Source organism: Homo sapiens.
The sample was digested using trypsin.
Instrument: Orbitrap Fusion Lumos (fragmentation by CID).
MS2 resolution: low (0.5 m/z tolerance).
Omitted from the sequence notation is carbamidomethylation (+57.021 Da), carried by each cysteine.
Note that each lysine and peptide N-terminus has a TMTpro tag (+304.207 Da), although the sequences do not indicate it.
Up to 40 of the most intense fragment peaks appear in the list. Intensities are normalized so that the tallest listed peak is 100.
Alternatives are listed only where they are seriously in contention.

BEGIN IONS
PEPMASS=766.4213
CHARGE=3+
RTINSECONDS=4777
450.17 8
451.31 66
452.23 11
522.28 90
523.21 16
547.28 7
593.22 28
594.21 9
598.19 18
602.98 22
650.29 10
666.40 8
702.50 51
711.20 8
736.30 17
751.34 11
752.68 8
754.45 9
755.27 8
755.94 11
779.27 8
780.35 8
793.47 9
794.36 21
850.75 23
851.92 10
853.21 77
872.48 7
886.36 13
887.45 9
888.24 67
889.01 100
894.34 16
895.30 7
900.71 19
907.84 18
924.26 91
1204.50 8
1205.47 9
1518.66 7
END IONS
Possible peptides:
1. NFINNP[+15.9949]LAQADWAAK (confidence 0.70)
Neutral mass: 2296.242 Da
Annotation: b14++ (924.26); y2 (522.28); b12++ (853.21); b13++ (888.24); y1 (451.31); b10++ (702.50); y3 (593.22); b8++ (602.98); y5 (894.34); y2 13C (523.21); y1 13C (452.23); b4 (793.47); y3 13C (594.21); y11++ (752.68); b8 (1204.50); y4 (779.27); y7++ (547.28); b11 (1518.66); y5 13C (895.30)